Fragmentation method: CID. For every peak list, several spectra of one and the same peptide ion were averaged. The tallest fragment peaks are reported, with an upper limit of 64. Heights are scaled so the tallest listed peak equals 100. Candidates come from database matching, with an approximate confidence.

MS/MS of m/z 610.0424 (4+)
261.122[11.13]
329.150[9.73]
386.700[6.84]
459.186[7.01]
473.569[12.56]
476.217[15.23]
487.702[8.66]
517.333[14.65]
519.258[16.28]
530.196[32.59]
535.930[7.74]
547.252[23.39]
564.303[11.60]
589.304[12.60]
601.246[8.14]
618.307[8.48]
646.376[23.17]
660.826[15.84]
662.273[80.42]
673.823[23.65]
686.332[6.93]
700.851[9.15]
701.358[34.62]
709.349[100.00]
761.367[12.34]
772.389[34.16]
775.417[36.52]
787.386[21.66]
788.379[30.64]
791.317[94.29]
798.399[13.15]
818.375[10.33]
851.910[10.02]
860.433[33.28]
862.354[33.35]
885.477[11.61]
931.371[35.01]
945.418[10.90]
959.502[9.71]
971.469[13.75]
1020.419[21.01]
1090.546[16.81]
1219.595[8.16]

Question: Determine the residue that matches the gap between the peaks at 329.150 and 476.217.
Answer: Measured gap 147.067 versus residue mass 147.068: a match to phenylalanine (F).

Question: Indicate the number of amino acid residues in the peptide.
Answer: The peptide is 22 residues long.

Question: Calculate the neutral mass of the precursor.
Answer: It comes to 2436.140 Da, via (m/z − 1.00728) × 4.

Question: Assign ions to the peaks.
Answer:
517.333 → y_4
646.376 → y_5
775.417 → y_6
1090.546 → y_9
1219.595 → y_10
660.826 → y_11^2+
709.349 → y_12^2+
788.379 → y_14^2+
329.150 → b_3
476.217 → b_4
547.252 → b_5
662.273 → b_6
791.317 → b_7
862.354 → b_8
1020.419 → b_10
459.186 → b_4-NH3
931.371 → b_9-H2O
601.246 → b_12-NH3^2+
519.258 → a_5
530.196 → int. PTESD

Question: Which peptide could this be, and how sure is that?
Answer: {"RGDFADEASAPTESDIEETLKR": "99%"}

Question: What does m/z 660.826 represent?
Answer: That peak, m/z 660.826, is y_11^2+: the last 11 residues (TESDIEETLKR), charge 2+.

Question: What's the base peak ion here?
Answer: The signal at m/z 709.349 is annotated y_12^2+: the last 12 residues (PTESDIEETLKR), charge 2+.

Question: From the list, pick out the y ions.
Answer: y4, y5, y6, y9, y10, y11, y12 and y14.